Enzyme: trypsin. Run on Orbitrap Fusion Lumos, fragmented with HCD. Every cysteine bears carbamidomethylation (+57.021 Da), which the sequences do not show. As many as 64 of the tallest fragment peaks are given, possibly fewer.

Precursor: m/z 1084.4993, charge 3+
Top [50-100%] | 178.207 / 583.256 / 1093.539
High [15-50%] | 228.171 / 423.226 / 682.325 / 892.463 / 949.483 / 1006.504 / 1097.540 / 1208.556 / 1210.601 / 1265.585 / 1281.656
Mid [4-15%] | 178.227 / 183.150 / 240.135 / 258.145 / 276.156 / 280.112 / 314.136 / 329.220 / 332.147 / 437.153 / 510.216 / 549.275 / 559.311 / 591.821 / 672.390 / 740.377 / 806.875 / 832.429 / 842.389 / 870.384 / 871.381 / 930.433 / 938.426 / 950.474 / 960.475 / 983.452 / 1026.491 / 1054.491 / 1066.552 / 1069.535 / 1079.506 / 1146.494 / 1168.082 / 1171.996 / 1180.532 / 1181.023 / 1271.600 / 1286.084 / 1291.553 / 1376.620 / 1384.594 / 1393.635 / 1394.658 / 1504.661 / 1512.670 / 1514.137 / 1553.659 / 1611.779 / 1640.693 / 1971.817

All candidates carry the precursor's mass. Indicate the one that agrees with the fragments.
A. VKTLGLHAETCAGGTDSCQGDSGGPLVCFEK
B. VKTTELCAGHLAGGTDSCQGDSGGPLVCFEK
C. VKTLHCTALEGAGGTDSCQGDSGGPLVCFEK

B
Matching the b and y ions to the spectrum gives 20 for A, 26 for B and 20 for C.

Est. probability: 0.99
Ion assignments:
| m/z | ion |
|---|---|
| 276.156 | y2 |
| 423.226 | y3 |
| 583.256 | y4 |
| 682.325 | y5 |
| 892.463 | y7 |
| 949.483 | y8 |
| 1006.504 | y9 |
| 1093.539 | y10 |
| 1208.556 | y11 |
| 1265.585 | y12 |
| 1393.635 | y13 |
| 1553.659 | y14 |
| 1640.693 | y15 |
| 1146.494 | y22²⁺ |
| 1512.670 | y29²⁺ |
| 228.171 | b2 |
| 329.220 | b3 |
| 559.311 | b5 |
| 672.390 | b6 |
| 832.429 | b7 |
| 960.475 | b9 |
| 1097.540 | b10 |
| 549.275 | b10²⁺ |
| 1281.656 | b12 |
| 1611.779 | b16 |
| 1180.532 | b24²⁺ |
| 258.145 | y2-H2O |
| 1376.620 | y13-NH3 |
| 740.377 | b15-NH3²⁺ |
| 1171.996 | b24-NH3²⁺ |
| 314.136 | TTE-H2O internal |
| 332.147 | TTE internal |
| 437.153 | CFE internal |